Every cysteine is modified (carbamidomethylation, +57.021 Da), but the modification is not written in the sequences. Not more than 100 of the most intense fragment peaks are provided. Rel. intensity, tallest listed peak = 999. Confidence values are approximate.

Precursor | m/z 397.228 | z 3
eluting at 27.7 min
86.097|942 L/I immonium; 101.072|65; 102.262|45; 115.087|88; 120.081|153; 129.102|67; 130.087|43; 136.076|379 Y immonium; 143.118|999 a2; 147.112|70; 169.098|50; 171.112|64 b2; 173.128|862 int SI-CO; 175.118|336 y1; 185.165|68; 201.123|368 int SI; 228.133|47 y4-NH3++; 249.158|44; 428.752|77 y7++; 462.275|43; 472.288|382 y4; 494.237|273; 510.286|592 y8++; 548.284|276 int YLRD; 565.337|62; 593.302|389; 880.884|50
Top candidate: GIYLRDPSIR
Match confidence: 90%
Chemical formula: C53H88N16O15
Calculated mass: 1188.6615 Da
Explained intensity: 78%
Neutral mass: 1188.662 Da

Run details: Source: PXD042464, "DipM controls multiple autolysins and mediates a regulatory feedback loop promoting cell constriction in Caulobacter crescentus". Species: Caulobacter vibrioides. The study maps protein interaction partners of the cell-division regulator DipM and its autolysin targets in Caulobacter crescentus by crosslinking co-immunoprecipitation and mass spectrometry. These runs belong to the SdpA-FLAG bait experiment, in which the FLAG-tagged lytic transglycosylase SdpA is compared with an untagged SdpA control strain. Recorded for this sample: strain: NA1000 derivative; material: cells; extract: anti-FLAG co-immunoprecipitation after formaldehyde crosslinking. Protease used: trypsin. Peptides were fragmented with HCD and the spectra were recorded on Q Exactive Plus.